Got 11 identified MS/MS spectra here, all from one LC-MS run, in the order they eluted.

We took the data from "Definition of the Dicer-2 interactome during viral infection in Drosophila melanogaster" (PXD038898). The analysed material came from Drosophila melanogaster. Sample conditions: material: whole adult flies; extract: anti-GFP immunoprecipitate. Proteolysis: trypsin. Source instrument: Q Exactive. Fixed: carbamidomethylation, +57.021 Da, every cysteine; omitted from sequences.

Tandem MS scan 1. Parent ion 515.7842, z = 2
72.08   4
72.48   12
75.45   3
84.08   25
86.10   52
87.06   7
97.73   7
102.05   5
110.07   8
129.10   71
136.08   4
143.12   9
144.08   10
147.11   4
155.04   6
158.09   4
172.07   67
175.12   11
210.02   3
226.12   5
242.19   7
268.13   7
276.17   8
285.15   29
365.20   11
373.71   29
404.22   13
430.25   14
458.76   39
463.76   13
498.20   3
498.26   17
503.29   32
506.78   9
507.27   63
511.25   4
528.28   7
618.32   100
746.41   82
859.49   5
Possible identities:
#1 NGLKDVQTR (very high)
Protein: H/ACA ribonucleoprotein complex subunit 2 (NHP2, Q9V3U2)
Neutral mass: 1029.554 Da
Annotation:
72.08   4 imm. V
72.48   12 n/a
75.45   3 n/a
84.08   25 imm. K-NH3
86.10   52 imm. L/I
87.06   7 a1
97.73   7 n/a
102.05   5 n/a
110.07   8 n/a
129.10   71 n/a
136.08   4 n/a
143.12   9 n/a
144.08   10 a2
147.11   4 n/a
155.04   6 b2-NH3
158.09   4 y1-NH3
172.07   67 b2
175.12   11 y1
210.02   3 n/a
226.12   5 n/a
242.19   7 int. LK
268.13   7 b3-NH3
276.17   8 y2
285.15   29 b3
365.20   11 y6-NH3++
373.71   29 y6++
404.22   13 y3
430.25   14 y7++
458.76   39 y8++
463.76   13 n/a
498.20   3 n/a
498.26   17 n/a
503.29   32 y4
506.78   9 p-H2O++
507.27   63 p-NH3++
511.25   4 b5-NH3
528.28   7 b5
618.32   100 y5
746.41   82 y6
859.49   5 n/a

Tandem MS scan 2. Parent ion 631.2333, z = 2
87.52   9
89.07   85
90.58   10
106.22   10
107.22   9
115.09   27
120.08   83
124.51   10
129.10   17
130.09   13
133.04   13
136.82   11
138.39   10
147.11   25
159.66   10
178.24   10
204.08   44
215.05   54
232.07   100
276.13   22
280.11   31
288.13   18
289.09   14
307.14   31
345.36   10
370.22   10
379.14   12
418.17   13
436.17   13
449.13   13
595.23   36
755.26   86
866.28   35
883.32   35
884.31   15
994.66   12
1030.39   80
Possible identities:
#1 ACFQCCQCK (very high)
Neutral mass: 1260.452 Da
Annotation:
87.52   9 n/a
89.07   85 n/a
90.58   10 n/a
106.22   10 n/a
107.22   9 n/a
115.09   27 n/a
120.08   83 imm. F
124.51   10 n/a
129.10   17 y1-H2O
130.09   13 y1-NH3
133.04   13 imm. C(cam)
136.82   11 n/a
138.39   10 n/a
147.11   25 y1
159.66   10 n/a
178.24   10 n/a
204.08   44 a2
215.05   54 n/a
232.07   100 b2
276.13   22 int. FQ
280.11   31 n/a
288.13   18 n/a
289.09   14 int. QC
307.14   31 y2
345.36   10 n/a
370.22   10 n/a
379.14   12 b3
418.17   13 y3-NH3
436.17   13 int. CFQ
449.13   13 int. QCC
595.23   36 y4
755.26   86 y5
866.28   35 n/a
883.32   35 y6
884.31   15 n/a
994.66   12 n/a
1030.39   80 y7

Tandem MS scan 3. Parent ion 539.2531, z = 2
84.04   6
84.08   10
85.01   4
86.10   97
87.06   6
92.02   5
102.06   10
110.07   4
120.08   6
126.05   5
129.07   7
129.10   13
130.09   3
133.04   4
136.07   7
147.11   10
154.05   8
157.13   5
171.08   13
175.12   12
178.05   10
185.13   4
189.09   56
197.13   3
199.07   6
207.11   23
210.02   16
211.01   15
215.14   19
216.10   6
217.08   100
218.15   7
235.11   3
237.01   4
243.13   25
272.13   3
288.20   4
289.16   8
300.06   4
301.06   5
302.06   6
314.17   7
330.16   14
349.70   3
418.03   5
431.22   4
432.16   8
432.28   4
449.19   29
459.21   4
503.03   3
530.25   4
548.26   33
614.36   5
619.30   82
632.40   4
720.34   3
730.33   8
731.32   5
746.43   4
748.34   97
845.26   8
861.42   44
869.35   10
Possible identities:
#1 SEIEAVCNR (very high)
Neutral mass: 1076.492 Da
Annotation:
84.04   6 imm. E-H2O
84.08   10 n/a
85.01   4 n/a
86.10   97 imm. L/I
87.06   6 imm. N
92.02   5 n/a
102.06   10 imm. E
110.07   4 n/a
120.08   6 n/a
126.05   5 n/a
129.07   7 n/a
129.10   13 n/a
130.09   3 n/a
133.04   4 imm. C(cam)
136.07   7 n/a
147.11   10 n/a
154.05   8 n/a
157.13   5 n/a
171.08   13 n/a
175.12   12 y1
178.05   10 n/a
185.13   4 n/a
189.09   56 a2
197.13   3 n/a
199.07   6 b2-H2O
207.11   23 n/a
210.02   16 n/a
211.01   15 n/a
215.14   19 int. EI-CO
216.10   6 n/a
217.08   100 b2
218.15   7 n/a
235.11   3 n/a
237.01   4 n/a
243.13   25 int. EI
272.13   3 y2-NH3
288.20   4 n/a
289.16   8 y2
300.06   4 n/a
301.06   5 n/a
302.06   6 n/a
314.17   7 int. IEA
330.16   14 b3
349.70   3 n/a
418.03   5 n/a
431.22   4 y7++
432.16   8 y3-NH3
432.28   4 n/a
449.19   29 y3
459.21   4 b4
503.03   3 n/a
530.25   4 b5
548.26   33 y4
614.36   5 n/a
619.30   82 y5
632.40   4 n/a
720.34   3 n/a
730.33   8 y6-H2O
731.32   5 y6-NH3
746.43   4 n/a
748.34   97 y6
845.26   8 n/a
861.42   44 y7
869.35   10 n/a

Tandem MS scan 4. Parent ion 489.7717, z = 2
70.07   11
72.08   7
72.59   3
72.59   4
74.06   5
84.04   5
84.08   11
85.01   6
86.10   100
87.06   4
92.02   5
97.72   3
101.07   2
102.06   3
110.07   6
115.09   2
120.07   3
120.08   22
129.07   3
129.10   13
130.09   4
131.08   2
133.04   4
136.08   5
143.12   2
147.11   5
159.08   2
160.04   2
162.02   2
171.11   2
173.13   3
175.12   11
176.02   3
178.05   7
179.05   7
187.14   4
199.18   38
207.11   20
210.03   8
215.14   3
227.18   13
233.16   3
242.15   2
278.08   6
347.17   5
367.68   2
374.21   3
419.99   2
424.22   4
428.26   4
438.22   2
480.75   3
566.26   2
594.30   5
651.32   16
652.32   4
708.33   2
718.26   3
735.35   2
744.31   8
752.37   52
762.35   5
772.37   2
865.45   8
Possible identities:
#1 ILTGGYQAR (very high)
Protein: Cell division cycle 5, isoform A (Cdc5, Q9W0R0)
Neutral mass: 977.529 Da
Annotation:
70.07   11 n/a
72.08   7 n/a
72.59   3 n/a
72.59   4 n/a
74.06   5 imm. T
84.04   5 imm. Q-NH3
84.08   11 n/a
85.01   6 n/a
86.10   100 imm. L/I
87.06   4 n/a
92.02   5 n/a
97.72   3 n/a
101.07   2 imm. Q
102.06   3 n/a
110.07   6 n/a
115.09   2 n/a
120.07   3 n/a
120.08   22 n/a
129.07   3 n/a
129.10   13 n/a
130.09   4 n/a
131.08   2 int. TG-CO
133.04   4 n/a
136.08   5 imm. Y
143.12   2 n/a
147.11   5 n/a
159.08   2 int. TG
160.04   2 n/a
162.02   2 n/a
171.11   2 n/a
173.13   3 n/a
175.12   11 y1
176.02   3 n/a
178.05   7 n/a
179.05   7 n/a
187.14   4 int. LT-CO
199.18   38 a2
207.11   20 n/a
210.03   8 n/a
215.14   3 int. LT
227.18   13 b2
233.16   3 n/a
242.15   2 n/a
278.08   6 n/a
347.17   5 n/a
367.68   2 y7-H2O++
374.21   3 y3
419.99   2 n/a
424.22   4 y8-H2O++
428.26   4 n/a
438.22   2 n/a
480.75   3 n/a
566.26   2 n/a
594.30   5 y5
651.32   16 y6
652.32   4 n/a
708.33   2 n/a
718.26   3 n/a
735.35   2 y7-NH3
744.31   8 n/a
752.37   52 y7
762.35   5 n/a
772.37   2 n/a
865.45   8 y8

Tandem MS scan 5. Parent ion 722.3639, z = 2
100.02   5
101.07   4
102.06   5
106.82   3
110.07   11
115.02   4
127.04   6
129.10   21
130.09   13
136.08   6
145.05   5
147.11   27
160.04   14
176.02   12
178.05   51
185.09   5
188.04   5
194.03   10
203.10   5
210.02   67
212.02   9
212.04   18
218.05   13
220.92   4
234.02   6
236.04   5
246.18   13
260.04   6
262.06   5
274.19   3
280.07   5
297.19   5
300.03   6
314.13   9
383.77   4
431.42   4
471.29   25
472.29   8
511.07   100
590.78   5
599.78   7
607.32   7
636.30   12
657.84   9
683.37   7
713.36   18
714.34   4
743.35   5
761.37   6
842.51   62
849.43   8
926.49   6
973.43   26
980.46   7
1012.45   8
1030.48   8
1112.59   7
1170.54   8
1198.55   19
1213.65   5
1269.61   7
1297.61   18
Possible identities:
#1 ETTWSRPDGPAVK (very high)
Neutral mass: 1442.713 Da
Annotation:
100.02   5 n/a
101.07   4 n/a
102.06   5 a1
106.82   3 n/a
110.07   11 n/a
115.02   4 n/a
127.04   6 n/a
129.10   21 y1-H2O
130.09   13 y1-NH3
136.08   6 n/a
145.05   5 n/a
147.11   27 y1
160.04   14 n/a
176.02   12 n/a
178.05   51 n/a
185.09   5 n/a
188.04   5 n/a
194.03   10 n/a
203.10   5 a2
210.02   67 n/a
212.02   9 n/a
212.04   18 n/a
218.05   13 n/a
220.92   4 n/a
234.02   6 n/a
236.04   5 n/a
246.18   13 y2
260.04   6 n/a
262.06   5 n/a
274.19   3 n/a
280.07   5 n/a
297.19   5 n/a
300.03   6 n/a
314.13   9 b3-H2O
383.77   4 n/a
431.42   4 n/a
471.29   25 y5
472.29   8 n/a
511.07   100 n/a
590.78   5 b11-H2O++
599.78   7 b11++
607.32   7 y11++
636.30   12 n/a
657.84   9 y12++
683.37   7 y7
713.36   18 p-H2O++
714.34   4 n/a
743.35   5 b6-H2O
761.37   6 b6
842.51   62 n/a
849.43   8 n/a
926.49   6 y9
973.43   26 b8
980.46   7 n/a
1012.45   8 b9-H2O
1030.48   8 b9
1112.59   7 y10
1170.54   8 n/a
1198.55   19 b11
1213.65   5 y11
1269.61   7 n/a
1297.61   18 b12

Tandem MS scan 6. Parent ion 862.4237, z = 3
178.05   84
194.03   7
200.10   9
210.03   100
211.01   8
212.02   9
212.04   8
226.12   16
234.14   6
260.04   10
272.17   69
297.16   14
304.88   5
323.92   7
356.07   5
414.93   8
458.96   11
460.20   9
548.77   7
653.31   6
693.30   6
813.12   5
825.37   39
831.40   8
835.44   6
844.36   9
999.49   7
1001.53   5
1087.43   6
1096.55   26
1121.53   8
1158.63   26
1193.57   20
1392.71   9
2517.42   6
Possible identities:
#1 AQMPPQQQQGVPQAPPAPYPSDPR (high)
Neutral mass: 2584.249 Da
Annotation:
178.05   84 n/a
194.03   7 n/a
200.10   9 b2
210.03   100 n/a
211.01   8 n/a
212.02   9 n/a
212.04   8 n/a
226.12   16 n/a
234.14   6 n/a
260.04   10 n/a
272.17   69 y2
297.16   14 int. PQA
304.88   5 n/a
323.92   7 n/a
356.07   5 n/a
414.93   8 n/a
458.96   11 n/a
460.20   9 n/a
548.77   7 y10++
653.31   6 b6
693.30   6 n/a
813.12   5 n/a
825.37   39 n/a
831.40   8 y7
835.44   6 n/a
844.36   9 n/a
999.49   7 y9
1001.53   5 n/a
1087.43   6 n/a
1096.55   26 y10
1121.53   8 n/a
1158.63   26 n/a
1193.57   20 b11
1392.71   9 y13
2517.42   6 n/a

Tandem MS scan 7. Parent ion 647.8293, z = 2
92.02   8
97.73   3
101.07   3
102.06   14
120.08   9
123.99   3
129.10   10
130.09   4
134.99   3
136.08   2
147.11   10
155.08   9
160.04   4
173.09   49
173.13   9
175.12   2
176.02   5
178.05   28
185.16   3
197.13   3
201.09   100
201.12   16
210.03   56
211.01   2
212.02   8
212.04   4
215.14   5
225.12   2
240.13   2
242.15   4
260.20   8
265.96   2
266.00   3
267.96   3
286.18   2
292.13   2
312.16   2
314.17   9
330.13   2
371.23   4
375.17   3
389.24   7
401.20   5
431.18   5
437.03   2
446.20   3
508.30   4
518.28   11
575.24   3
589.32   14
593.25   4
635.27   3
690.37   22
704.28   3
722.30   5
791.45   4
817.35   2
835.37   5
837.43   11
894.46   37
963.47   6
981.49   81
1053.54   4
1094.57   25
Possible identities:
#1 AEISGFTAEELK (very high)
Protein: LD29322p (Dmel\CG8507, Q9VH64)
Neutral mass: 1293.644 Da
Annotation:
92.02   8 n/a
97.73   3 n/a
101.07   3 n/a
102.06   14 imm. E
120.08   9 imm. F
123.99   3 n/a
129.10   10 y1-H2O
130.09   4 y1-NH3
134.99   3 n/a
136.08   2 n/a
147.11   10 y1
155.08   9 n/a
160.04   4 n/a
173.09   49 a2
173.13   9 int. IS-CO
175.12   2 n/a
176.02   5 n/a
178.05   28 n/a
185.16   3 n/a
197.13   3 n/a
201.09   100 b2
201.12   16 int. IS
210.03   56 n/a
211.01   2 n/a
212.02   8 n/a
212.04   4 n/a
215.14   5 n/a
225.12   2 n/a
240.13   2 n/a
242.15   4 n/a
260.20   8 y2
265.96   2 n/a
266.00   3 n/a
267.96   3 n/a
286.18   2 a3
292.13   2 int. SGF
312.16   2 n/a
314.17   9 b3
330.13   2 int. AEE
371.23   4 y3-H2O
375.17   3 n/a
389.24   7 y3
401.20   5 b4
431.18   5 int. TAEE
437.03   2 n/a
446.20   3 n/a
508.30   4 n/a
518.28   11 y4
575.24   3 n/a
589.32   14 y5
593.25   4 n/a
635.27   3 n/a
690.37   22 y6
704.28   3 n/a
722.30   5 n/a
791.45   4 n/a
817.35   2 n/a
835.37   5 n/a
837.43   11 y7
894.46   37 y8
963.47   6 y9-H2O
981.49   81 y9
1053.54   4 n/a
1094.57   25 y10

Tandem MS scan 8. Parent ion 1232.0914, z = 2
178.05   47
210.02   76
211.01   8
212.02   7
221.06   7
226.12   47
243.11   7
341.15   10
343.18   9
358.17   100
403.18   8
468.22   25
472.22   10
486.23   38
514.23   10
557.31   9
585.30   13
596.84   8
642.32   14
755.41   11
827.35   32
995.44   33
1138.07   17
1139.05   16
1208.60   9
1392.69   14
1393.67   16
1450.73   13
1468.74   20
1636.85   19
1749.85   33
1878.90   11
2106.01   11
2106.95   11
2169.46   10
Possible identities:
#1 EIWGVEPTWEKLPAPEDQPQN (high)
Protein: Glycogen phosphorylase (Glyp, Q9XTL9)
Neutral mass: 2462.168 Da
Annotation:
178.05   47 n/a
210.02   76 n/a
211.01   8 n/a
212.02   7 n/a
221.06   7 n/a
226.12   47 int. QP
243.11   7 y2-H2O
341.15   10 y3-NH3
343.18   9 int. WGV
358.17   100 y3
403.18   8 n/a
468.22   25 b4-H2O
472.22   10 int. WGVE
486.23   38 b4
514.23   10 int. EPTW
557.31   9 a5
585.30   13 b5
596.84   8 n/a
642.32   14 int. PTWEK
755.41   11 int. PTWEKL
827.35   32 y7
995.44   33 y9
1138.07   17 n/a
1139.05   16 n/a
1208.60   9 n/a
1392.69   14 n/a
1393.67   16 n/a
1450.73   13 b12-H2O
1468.74   20 b12
1636.85   19 b14
1749.85   33 y15
1878.90   11 y16
2106.01   11 b18
2106.95   11 n/a
2169.46   10 n/a

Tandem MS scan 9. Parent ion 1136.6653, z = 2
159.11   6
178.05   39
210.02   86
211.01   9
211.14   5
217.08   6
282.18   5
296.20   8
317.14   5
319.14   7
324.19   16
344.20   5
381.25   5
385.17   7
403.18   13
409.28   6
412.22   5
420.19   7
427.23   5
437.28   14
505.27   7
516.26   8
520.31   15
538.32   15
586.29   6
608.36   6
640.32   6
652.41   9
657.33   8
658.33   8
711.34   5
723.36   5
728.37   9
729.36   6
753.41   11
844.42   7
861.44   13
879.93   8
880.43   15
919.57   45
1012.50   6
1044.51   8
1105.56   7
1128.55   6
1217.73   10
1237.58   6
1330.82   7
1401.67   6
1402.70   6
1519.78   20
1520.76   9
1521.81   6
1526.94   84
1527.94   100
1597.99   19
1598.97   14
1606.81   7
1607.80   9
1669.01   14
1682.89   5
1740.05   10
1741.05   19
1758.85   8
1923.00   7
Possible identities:
#1 TFNGIAAAPVIAQVPVAPAPVLR (high)
Neutral mass: 2271.316 Da
Annotation:
159.11   6 n/a
178.05   39 n/a
210.02   86 n/a
211.01   9 n/a
211.14   5 n/a
217.08   6 n/a
282.18   5 n/a
296.20   8 int. VPV
317.14   5 n/a
319.14   7 int. FNG
324.19   16 n/a
344.20   5 n/a
381.25   5 n/a
385.17   7 n/a
403.18   13 n/a
409.28   6 n/a
412.22   5 n/a
420.19   7 b4
427.23   5 n/a
437.28   14 n/a
505.27   7 n/a
516.26   8 n/a
520.31   15 n/a
538.32   15 n/a
586.29   6 b6-H2O
608.36   6 n/a
640.32   6 n/a
652.41   9 y6
657.33   8 b7-H2O
658.33   8 n/a
711.34   5 n/a
723.36   5 n/a
728.37   9 b8-H2O
729.36   6 b8-NH3
753.41   11 n/a
844.42   7 n/a
861.44   13 n/a
879.93   8 n/a
880.43   15 n/a
919.57   45 y9
1012.50   6 n/a
1044.51   8 n/a
1105.56   7 n/a
1128.55   6 n/a
1217.73   10 y12
1237.58   6 n/a
1330.82   7 y13
1401.67   6 n/a
1402.70   6 n/a
1519.78   20 n/a
1520.76   9 n/a
1521.81   6 n/a
1526.94   84 y15
1527.94   100 y15 13C
1597.99   19 y16
1598.97   14 n/a
1606.81   7 n/a
1607.80   9 n/a
1669.01   14 y17
1682.89   5 n/a
1740.05   10 y18
1741.05   19 y18 13C
1758.85   8 n/a
1923.00   7 n/a

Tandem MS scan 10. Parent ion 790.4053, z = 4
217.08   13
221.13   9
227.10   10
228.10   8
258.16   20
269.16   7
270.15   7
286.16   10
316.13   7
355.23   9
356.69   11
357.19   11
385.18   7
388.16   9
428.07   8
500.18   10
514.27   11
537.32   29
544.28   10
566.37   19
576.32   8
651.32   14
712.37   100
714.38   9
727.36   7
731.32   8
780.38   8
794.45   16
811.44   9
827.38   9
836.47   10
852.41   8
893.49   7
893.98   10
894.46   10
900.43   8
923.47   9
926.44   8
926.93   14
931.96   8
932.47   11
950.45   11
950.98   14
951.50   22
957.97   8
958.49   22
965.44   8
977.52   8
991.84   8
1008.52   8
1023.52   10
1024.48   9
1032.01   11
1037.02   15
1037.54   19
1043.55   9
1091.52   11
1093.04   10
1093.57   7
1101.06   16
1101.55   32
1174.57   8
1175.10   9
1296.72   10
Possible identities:
#1 WVAEGSPTHSTPVRIEDPLQFVPAGTNPR (high)
Neutral mass: 3157.592 Da
Annotation:
217.08   13 n/a
221.13   9 n/a
227.10   10 n/a
228.10   8 n/a
258.16   20 a2
269.16   7 n/a
270.15   7 n/a
286.16   10 b2
316.13   7 n/a
355.23   9 n/a
356.69   11 y7++
357.19   11 b3
385.18   7 n/a
388.16   9 n/a
428.07   8 n/a
500.18   10 n/a
514.27   11 int. RIED
537.32   29 n/a
544.28   10 y5
566.37   19 n/a
576.32   8 n/a
651.32   14 n/a
712.37   100 y7
714.38   9 n/a
727.36   7 n/a
731.32   8 n/a
780.38   8 n/a
794.45   16 n/a
811.44   9 y8
827.38   9 n/a
836.47   10 n/a
852.41   8 n/a
893.49   7 n/a
893.98   10 n/a
894.46   10 n/a
900.43   8 n/a
923.47   9 n/a
926.44   8 n/a
926.93   14 n/a
931.96   8 b17++
932.47   11 n/a
950.45   11 n/a
950.98   14 n/a
951.50   22 n/a
957.97   8 n/a
958.49   22 y27+++
965.44   8 b9
977.52   8 n/a
991.84   8 n/a
1008.52   8 n/a
1023.52   10 n/a
1024.48   9 n/a
1032.01   11 n/a
1037.02   15 b19++
1037.54   19 n/a
1043.55   9 n/a
1091.52   11 n/a
1093.04   10 n/a
1093.57   7 n/a
1101.06   16 b20++
1101.55   32 b20++ 13C
1174.57   8 n/a
1175.10   9 n/a
1296.72   10 y12

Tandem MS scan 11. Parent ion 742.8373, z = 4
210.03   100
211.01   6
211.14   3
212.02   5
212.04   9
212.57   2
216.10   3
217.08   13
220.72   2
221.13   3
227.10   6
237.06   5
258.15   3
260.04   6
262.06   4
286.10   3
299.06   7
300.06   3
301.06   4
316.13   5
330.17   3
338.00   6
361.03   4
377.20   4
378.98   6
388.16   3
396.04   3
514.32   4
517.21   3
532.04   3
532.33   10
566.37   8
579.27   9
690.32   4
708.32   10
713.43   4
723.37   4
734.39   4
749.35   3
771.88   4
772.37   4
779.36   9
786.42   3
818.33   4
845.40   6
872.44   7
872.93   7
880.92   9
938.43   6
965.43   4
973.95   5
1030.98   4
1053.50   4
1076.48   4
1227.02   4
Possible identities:
#1 KQDLDDSLQAHQYFADANEAESWMR (high)
Protein: Spectrin alpha chain (alpha-Spec, P13395)
Neutral mass: 2967.320 Da
Annotation:
210.03   100 n/a
211.01   6 n/a
211.14   3 n/a
212.02   5 n/a
212.04   9 n/a
212.57   2 n/a
216.10   3 n/a
217.08   13 n/a
220.72   2 n/a
221.13   3 n/a
227.10   6 n/a
237.06   5 n/a
258.15   3 n/a
260.04   6 n/a
262.06   4 n/a
286.10   3 n/a
299.06   7 n/a
300.06   3 n/a
301.06   4 n/a
316.13   5 n/a
330.17   3 n/a
338.00   6 n/a
361.03   4 n/a
377.20   4 n/a
378.98   6 n/a
388.16   3 n/a
396.04   3 n/a
514.32   4 n/a
517.21   3 n/a
532.04   3 n/a
532.33   10 n/a
566.37   8 n/a
579.27   9 y4
690.32   4 b12++
708.32   10 y5
713.43   4 n/a
723.37   4 n/a
734.39   4 n/a
749.35   3 n/a
771.88   4 b13++
772.37   4 b13++ 13C
779.36   9 y6
786.42   3 n/a
818.33   4 n/a
845.40   6 b14++
872.44   7 n/a
872.93   7 n/a
880.92   9 b15++
938.43   6 b16++
965.43   4 b17-NH3++
973.95   5 b17++
1030.98   4 b18++
1053.50   4 n/a
1076.48   4 n/a
1227.02   4 n/a